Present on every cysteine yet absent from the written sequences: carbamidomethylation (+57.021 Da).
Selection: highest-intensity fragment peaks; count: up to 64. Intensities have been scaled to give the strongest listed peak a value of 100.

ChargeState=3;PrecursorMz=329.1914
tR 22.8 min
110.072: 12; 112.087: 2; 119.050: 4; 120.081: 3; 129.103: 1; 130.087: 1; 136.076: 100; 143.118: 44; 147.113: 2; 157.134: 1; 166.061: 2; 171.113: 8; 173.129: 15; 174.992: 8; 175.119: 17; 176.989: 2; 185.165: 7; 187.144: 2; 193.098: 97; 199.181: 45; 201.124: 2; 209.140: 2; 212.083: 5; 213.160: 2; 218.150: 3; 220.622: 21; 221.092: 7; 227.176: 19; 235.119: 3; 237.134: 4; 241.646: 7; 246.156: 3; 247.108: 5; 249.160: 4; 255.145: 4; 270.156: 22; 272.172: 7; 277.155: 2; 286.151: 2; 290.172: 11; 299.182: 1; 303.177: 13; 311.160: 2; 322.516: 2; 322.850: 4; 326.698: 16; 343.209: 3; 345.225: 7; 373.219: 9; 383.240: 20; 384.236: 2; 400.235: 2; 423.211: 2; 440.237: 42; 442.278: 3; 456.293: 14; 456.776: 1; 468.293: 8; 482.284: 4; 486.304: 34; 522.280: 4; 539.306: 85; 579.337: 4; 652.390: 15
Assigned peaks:
ion	m/z
Imm-H	110.072
Imm-R-NH3	112.087
Imm-Y	136.076
y1	175.119
int. IV-CO	185.165
a2	193.098
int. LI-CO	199.181
int. VH-CO	209.140
int. IV	213.160
y3(2+)	220.622
b2	221.092
int. LI	227.176
int. VH	237.134
int. YL-CO	249.160
y4(2+)	270.156
int. YL	277.155
y2-NH3	286.151
y2	303.177
y5(2+)	326.698
y6(2+)	383.240
y3-NH3	423.211
y3	440.237
y4-NH3	522.280
y4	539.306
y5	652.390
Best match: GYLIVHQR
Match confidence: 99%
Could also be: none
Modified residues: none | Elemental formula: C45H72N14O11 | Calculated mass: 984.5505 Da | Share of listed intensity explained: 70% | Bonds covered: 6 of 7 | Measured neutral mass: 984.552 Da

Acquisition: Species: Homo sapiens. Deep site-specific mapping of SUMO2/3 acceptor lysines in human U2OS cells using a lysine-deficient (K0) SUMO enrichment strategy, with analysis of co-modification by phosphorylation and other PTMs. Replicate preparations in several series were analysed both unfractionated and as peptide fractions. Experimental condition: strain: U2OS; material: cells; method: Q Exactive HF; fraction: F4. The peptides come from proteins digested with trypsin. Method used for fragmentation: HCD.